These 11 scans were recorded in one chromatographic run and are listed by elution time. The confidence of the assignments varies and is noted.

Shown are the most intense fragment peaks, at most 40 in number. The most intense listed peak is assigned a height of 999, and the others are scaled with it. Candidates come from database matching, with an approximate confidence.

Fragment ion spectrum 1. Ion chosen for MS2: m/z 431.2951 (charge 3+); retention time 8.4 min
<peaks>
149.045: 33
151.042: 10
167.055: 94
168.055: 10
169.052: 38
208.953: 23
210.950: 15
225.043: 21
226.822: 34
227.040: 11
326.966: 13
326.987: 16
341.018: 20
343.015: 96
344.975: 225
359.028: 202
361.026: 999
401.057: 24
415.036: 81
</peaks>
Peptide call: no peptide assigned
Measured neutral mass: 1290.863 Da

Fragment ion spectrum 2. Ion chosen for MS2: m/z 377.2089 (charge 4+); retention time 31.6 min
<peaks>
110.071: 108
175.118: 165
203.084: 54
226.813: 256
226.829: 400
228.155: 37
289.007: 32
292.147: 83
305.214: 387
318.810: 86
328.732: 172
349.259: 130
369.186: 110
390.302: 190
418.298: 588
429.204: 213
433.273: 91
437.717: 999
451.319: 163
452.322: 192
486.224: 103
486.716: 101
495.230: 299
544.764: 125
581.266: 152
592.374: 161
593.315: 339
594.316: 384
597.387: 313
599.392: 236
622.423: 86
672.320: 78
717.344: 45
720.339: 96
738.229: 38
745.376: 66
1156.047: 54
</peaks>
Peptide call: (+304.21)-LVDHRENYR - 0.95
Precursor mass error: -0.4 ppm
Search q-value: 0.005
Species: Bdellovibrio bacteriovorus
Measured neutral mass: 1504.806 Da
Annotation:
* 110.07 = imm(H)
* 175.12 = y1
* 292.15 = y6(3+)
* 305.21 = whole tag
* 369.19 = y5(2+)
* 390.30 = a1
* 418.30 = b1
* 429.20 = y6-NH3(2+)
* 437.72 = y6(2+)
* 486.22 = y7-H2O(2+)
* 486.72 = y7-NH3(2+)
* 495.23 = y7(2+)
* 544.76 = y8(2+)
* 581.27 = y4
* 720.34 = y5-NH3

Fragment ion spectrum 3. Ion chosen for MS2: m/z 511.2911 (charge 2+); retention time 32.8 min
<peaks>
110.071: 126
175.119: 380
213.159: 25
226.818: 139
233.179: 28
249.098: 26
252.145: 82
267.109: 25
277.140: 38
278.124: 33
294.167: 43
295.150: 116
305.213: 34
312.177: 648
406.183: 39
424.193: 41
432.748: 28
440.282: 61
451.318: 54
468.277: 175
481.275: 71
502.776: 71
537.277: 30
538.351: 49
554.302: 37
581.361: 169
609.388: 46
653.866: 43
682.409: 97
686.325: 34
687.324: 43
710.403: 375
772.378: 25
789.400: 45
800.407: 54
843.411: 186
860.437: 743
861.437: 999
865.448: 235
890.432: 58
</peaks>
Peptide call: (+42.01)-QRQVRHR - 0.35; other - 0.65
Measured neutral mass: 1020.568 Da
Annotation:
* 110.07 = imm(H)
* 175.12 = y1
* 294.17 = y2-H2O
* 295.15 = y2-NH3
* 312.18 = y2
* 468.28 = y3
* 502.78 = p-NH3(2+)
* 537.28 = b4-NH3
* 554.30 = b4
* 682.41 = a5
* 710.40 = b5

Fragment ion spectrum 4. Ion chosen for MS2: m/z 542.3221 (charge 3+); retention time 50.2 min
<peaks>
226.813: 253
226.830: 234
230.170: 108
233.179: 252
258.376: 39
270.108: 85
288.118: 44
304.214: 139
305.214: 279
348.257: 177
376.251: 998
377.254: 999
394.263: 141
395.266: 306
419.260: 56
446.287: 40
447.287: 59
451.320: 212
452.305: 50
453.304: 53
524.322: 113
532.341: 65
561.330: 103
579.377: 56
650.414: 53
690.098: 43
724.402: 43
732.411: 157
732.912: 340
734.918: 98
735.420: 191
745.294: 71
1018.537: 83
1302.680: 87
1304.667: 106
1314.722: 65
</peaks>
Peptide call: unidentified
Measured neutral mass: 1623.944 Da

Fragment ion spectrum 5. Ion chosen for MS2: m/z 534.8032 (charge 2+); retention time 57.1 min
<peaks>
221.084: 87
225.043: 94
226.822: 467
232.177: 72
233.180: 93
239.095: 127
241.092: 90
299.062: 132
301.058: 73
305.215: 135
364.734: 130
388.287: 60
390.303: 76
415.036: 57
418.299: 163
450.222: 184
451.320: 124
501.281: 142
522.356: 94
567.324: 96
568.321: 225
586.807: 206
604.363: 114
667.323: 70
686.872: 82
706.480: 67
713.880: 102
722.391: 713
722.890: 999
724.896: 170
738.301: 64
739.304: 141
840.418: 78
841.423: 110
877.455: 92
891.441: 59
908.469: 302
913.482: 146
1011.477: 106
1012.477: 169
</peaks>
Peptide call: no reliable match
Measured neutral mass: 1067.592 Da

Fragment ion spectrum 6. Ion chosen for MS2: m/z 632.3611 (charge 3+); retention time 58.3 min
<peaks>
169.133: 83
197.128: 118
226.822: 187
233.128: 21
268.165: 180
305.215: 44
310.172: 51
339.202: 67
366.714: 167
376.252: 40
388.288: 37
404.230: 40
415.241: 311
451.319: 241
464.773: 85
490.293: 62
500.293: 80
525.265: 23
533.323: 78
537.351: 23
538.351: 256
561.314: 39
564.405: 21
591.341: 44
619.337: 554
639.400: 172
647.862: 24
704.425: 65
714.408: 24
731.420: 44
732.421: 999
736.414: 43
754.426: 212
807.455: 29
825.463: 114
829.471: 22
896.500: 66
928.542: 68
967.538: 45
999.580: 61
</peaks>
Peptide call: (+304.21)-TQTPPVATTENK(+304.21) - 0.35; (+304.21)-TQTPPAVTTENK(+304.21) - 0.20; other - 0.45
Measured neutral mass: 1894.061 Da
Annotation, assuming the first:
* 268.17 = internal PVA
* 305.22 = whole tag
* 451.32 = y1
* 704.43 = a4
* 714.41 = b4-H2O
* 732.42 = b4
* 736.41 = y11-H2O(2+)
* 829.47 = b5
* 896.50 = y5
* 928.54 = b6
* 967.54 = y6
* 999.58 = b7

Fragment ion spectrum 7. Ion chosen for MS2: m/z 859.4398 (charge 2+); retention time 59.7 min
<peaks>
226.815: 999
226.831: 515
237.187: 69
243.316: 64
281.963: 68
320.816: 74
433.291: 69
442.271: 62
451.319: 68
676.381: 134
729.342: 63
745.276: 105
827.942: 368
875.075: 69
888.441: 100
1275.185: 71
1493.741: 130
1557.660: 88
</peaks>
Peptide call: unknown
Measured neutral mass: 1716.865 Da

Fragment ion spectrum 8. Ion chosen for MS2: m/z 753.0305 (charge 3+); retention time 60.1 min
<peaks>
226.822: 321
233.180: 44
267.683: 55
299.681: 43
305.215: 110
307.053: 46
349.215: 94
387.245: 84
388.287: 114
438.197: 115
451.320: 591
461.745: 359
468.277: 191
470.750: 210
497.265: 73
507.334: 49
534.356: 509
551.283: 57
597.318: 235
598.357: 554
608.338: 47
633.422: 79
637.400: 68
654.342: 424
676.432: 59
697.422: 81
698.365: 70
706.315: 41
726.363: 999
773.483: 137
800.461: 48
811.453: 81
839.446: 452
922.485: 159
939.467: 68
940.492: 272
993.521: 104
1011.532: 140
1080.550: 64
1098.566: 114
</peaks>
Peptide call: no reliable match
Measured neutral mass: 2256.070 Da

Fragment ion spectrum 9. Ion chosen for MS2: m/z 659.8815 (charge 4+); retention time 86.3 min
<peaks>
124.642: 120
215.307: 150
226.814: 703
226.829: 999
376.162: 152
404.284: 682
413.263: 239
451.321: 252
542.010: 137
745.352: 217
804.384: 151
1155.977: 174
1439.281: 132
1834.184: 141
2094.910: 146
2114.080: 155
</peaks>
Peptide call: none found
Measured neutral mass: 2635.497 Da

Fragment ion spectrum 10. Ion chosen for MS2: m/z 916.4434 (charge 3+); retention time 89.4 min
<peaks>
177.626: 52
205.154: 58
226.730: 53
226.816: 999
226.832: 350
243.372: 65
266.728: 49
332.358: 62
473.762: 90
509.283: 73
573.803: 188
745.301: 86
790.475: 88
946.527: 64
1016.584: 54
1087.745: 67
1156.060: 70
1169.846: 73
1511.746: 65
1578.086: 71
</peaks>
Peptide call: unassigned
Measured neutral mass: 2746.308 Da

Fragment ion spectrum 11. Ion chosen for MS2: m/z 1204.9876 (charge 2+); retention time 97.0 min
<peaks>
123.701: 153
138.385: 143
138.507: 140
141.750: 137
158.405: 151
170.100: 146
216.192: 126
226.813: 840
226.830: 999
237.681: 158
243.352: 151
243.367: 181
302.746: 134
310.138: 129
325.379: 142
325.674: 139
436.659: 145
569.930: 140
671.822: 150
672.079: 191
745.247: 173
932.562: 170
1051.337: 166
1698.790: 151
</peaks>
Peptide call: unassigned
Measured neutral mass: 2407.961 Da

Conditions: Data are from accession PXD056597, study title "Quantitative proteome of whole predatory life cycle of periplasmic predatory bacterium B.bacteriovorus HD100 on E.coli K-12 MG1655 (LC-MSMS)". The sample under study is from Bdellovibrio bacteriovorus HD100. Recorded for this sample: strain: HD100 and K-12 MG1655; material: cell pellet; genotype: wild type; medium: Ca/HEPES buffer. Proteolysis was carried out with trypsin. Data were collected on Orbitrap Fusion Lumos.